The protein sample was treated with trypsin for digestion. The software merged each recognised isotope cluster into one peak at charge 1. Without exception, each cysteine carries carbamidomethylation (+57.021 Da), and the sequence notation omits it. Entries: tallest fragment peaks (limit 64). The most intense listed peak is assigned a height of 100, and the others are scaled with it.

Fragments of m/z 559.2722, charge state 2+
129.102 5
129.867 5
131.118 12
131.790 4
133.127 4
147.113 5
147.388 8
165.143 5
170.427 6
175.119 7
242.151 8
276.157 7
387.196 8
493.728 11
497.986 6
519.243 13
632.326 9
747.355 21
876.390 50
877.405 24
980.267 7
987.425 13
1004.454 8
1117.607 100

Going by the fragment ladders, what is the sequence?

The neutral mass is 1116.530 Da for the 2+ precursor at m/z 559.2722.

y series from the C-terminal end, starting value H2O + H+ (19.018):
y1 147.113: +128.095 = K
y2 276.157: +129.044 = E
y4 519.243: +243.086 = a gap that could be D + Q, or E + N, or G + W
y5 632.326: +113.083 = L/I
y6 747.355: +115.029 = D
y7 876.390: +129.035 = E
y8 1004.454: +128.064 = Q
Remaining mass between the last y ion and MH+: 113.08 = L/I

Together the steps give LQEDL[gap 243.086]EK, with each open stretch written as its mass. Mass does not tell L from I, so L stands for either.

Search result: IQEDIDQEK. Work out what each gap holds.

The gap of 243.086 is DQ, calculated 243.086.
Whole peptide: calculated 1116.530 Da, measured 1116.530.

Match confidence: 99%
Annotation: 147.113 (y1 +K), 276.157 (y2 +E), 519.243 (y4 +DQ), 632.326 (y5 +I), 747.355 (y6 +D), 876.390 (y7 +E), 1004.454 (y8 +Q), 242.151 (b2 +IQ), 129.102 (y1-18), 987.425 (y8-17), 493.728 (y8-18^2+)